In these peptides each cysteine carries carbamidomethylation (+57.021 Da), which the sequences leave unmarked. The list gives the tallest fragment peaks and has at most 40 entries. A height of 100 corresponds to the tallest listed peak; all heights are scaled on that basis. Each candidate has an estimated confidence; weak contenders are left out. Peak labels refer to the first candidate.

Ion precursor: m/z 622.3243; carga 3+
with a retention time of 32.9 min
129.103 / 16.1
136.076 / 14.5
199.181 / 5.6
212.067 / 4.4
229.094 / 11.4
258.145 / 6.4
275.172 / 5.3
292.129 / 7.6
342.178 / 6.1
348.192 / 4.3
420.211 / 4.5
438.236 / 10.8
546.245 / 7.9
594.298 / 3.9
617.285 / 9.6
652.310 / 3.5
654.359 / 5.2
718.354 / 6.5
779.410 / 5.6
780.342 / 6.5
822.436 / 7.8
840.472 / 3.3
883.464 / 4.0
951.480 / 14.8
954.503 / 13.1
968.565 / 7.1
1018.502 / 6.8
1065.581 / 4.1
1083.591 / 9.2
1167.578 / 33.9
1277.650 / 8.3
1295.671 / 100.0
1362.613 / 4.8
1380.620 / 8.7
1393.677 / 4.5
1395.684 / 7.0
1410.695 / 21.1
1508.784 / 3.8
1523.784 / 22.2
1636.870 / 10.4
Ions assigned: 129.103 [y1-H2O+], 212.067 [b2-NH3+], 229.094 [b2+], 258.145 [y2-H2O+], 342.178 [b3+], 438.236 [b4-NH3+], 968.565 [y8+], 1065.581 [y9-H2O+], 1083.591 [y9+], 1295.671 [y11+], 1393.677 [y12-NH3+], 1410.695 [y12+], 1523.784 [y13+], 1636.870 [y14+]
Candidate: NNLIDPDDVSRPRPEK
Est. probability: 0.90
Chemical formula: C78H129N25O28
Error: +3.8 ppm
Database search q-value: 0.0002
Source protein: DNA ligase (ligA, A0A0B7GSA1)
Observed mass: 1863.951 Da
Residues whose order the peaks leave open: P6-D7, V9-K16

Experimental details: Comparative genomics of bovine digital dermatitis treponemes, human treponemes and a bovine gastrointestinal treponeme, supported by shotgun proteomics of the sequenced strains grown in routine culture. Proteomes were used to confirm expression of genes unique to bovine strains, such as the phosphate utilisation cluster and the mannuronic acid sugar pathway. Sample conditions: organism: Treponema phagedenis; material: cell pellet. The peptides result from digestion with trypsin. The mass spectrometer used for acquisition was Q Exactive.